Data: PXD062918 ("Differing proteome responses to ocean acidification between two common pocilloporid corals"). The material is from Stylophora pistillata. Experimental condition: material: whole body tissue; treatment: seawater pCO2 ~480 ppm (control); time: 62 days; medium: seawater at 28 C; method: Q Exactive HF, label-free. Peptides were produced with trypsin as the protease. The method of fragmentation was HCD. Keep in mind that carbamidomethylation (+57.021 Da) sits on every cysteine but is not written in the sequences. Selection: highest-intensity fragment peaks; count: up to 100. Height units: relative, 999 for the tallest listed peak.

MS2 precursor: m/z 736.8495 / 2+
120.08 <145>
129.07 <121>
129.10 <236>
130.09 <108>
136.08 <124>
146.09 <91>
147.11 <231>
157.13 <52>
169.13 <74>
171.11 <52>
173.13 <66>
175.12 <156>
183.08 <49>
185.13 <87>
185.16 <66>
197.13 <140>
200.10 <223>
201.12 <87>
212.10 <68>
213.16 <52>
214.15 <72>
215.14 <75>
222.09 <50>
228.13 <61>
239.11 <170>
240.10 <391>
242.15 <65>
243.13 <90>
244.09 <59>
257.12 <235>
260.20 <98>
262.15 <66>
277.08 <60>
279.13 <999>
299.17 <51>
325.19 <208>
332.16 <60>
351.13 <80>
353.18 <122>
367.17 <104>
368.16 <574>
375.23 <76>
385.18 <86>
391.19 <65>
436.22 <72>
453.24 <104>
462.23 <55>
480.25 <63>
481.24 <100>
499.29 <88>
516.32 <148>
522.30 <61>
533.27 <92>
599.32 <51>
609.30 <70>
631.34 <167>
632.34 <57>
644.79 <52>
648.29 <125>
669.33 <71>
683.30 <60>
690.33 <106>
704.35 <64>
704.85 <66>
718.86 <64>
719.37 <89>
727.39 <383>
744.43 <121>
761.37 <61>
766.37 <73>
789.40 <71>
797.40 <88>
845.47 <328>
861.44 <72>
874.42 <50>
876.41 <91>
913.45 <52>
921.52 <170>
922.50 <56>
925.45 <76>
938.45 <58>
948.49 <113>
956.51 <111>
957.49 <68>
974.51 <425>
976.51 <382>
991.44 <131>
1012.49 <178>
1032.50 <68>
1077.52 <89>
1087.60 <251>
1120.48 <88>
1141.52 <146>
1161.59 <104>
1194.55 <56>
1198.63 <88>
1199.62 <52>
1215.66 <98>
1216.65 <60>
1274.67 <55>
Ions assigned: 120.08 Imm-F | 157.13 a2 | 175.12 y1 | 185.13 b2 | 332.16 b3 | 375.23 y3 | 522.30 y4 | 644.79 y10^2 | 669.33 y5 | 704.85 precursor-64^2 | 797.40 y6 | 925.45 y7 | 948.49 y8-64 | 1012.49 y8 | 1141.52 y9
First choice: LAM(ox)ESQQM(ox)FSIR
Match probability: 90%
Competing matches: none in contention
Elemental formula: C61H101N17O21S2; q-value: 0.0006; Protein: Metacaspase-9 (AMC9, A0A2B4RFS4); Position in protein: 455-466; Measured neutral mass: 1471.684 Da; Residues whose order the peaks leave open: L1-A2, S10-I11
Likely interfering peptide: QQQIETLDQQLK/2 at m/z 736.39, with 147.11 y1 | 257.12 b2 | 260.20 y2 | 385.18 b3 | 516.32 y4 | 631.34 y5 | 845.47 y7 | 974.51 y8 | 1087.60 y9